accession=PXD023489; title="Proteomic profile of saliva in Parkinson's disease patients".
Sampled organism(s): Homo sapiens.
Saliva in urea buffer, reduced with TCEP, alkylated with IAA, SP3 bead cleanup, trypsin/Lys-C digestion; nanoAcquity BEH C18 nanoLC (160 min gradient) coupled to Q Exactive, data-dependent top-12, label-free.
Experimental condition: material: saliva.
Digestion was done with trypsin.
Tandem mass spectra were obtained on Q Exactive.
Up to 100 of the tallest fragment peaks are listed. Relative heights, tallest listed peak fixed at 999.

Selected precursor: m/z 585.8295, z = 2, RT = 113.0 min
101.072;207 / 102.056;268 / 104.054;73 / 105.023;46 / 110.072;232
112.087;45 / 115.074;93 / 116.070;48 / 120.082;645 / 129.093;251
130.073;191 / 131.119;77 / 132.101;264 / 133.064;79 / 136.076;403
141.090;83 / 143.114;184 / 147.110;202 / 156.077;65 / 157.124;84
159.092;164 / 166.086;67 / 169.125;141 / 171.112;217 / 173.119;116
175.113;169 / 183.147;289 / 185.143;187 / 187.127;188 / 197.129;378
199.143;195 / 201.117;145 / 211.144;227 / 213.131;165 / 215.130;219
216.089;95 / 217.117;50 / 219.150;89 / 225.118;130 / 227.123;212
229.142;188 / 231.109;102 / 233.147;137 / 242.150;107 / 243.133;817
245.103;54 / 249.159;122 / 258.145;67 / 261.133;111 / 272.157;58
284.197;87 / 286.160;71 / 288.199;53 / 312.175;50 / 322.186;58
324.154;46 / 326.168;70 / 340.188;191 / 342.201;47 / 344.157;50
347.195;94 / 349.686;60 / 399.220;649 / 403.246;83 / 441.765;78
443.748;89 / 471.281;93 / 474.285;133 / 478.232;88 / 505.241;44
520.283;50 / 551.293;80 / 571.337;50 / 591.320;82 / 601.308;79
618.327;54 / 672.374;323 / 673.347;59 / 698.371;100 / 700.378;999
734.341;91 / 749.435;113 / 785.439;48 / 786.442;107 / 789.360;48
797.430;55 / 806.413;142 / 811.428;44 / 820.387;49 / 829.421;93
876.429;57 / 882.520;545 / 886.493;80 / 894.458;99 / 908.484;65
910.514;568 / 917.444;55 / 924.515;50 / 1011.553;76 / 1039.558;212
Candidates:
#1 VFRAPEPLEL	0.99
Mods: none
Chemical formula: C55H87N13O15
Error: -0.0 ppm
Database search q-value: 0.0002
Protein match: BPI fold-containing family B member 2 (BPIFB2, Q8N4F0)
Observed mass: 1169.644 Da
Fragment assignments: 132.101 = y1 +L, 471.281 = y4 +PLE, 924.515 = y8, 403.246 = b3 +VFR, 474.285 = b4 +A, 571.337 = b5 +P, 700.378 = b6 +E, 797.430 = b7 +P, 399.220 = b7++, 910.514 = b8 +L, 1039.558 = b9 +E, 520.283 = b9++, 243.133 = y2-H2O, 219.150 = a2, 882.520 = a8, 324.154 = PEP internal, 340.188 = EPL internal, 102.056 = Imm-E, 112.087 = Imm-R-NH3, 120.082 = Imm-F